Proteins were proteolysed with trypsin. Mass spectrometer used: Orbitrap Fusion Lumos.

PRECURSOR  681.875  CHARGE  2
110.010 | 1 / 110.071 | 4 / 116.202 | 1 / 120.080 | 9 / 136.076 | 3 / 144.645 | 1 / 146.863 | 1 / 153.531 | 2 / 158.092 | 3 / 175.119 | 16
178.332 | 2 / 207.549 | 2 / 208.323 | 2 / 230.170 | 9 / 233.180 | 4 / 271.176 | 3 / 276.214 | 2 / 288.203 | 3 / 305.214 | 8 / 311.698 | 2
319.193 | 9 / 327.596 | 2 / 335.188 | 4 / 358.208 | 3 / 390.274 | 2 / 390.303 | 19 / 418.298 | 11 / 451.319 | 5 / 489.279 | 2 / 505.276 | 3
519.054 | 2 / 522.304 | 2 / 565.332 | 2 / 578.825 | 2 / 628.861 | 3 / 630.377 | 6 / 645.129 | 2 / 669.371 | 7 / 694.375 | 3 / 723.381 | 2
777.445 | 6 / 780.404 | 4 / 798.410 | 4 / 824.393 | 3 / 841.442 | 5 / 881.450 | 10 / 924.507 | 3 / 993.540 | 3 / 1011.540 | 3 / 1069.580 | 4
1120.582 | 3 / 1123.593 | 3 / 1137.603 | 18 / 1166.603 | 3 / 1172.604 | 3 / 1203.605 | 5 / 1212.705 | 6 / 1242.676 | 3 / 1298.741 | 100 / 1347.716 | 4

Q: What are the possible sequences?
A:
1. (tmtpro)-IM(ox)EFFSLR (0.99)

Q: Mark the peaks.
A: 120.080 immonium F, 158.092 y1-NH3+, 175.119 y1+, 271.176 y2-NH3+, 288.203 y2+, 305.214 whole tag, 335.188 y5++, 358.208 y3-NH3+, 390.303 a1+, 418.298 b1+, 505.276 y4-NH3+, 522.304 y4+, 565.332 b2+, 630.377 b3-CH4SO+, 669.371 y5+, 694.375 b3+, 777.445 b4-CH4SO+, 780.404 y6-H2O+, 798.410 y6+, 841.442 b4+, 881.450 y7-CH4SO+, 924.507 b5-CH4SO+, 1011.540 b6-CH4SO+

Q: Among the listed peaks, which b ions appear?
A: b1, b2, b3 and b4.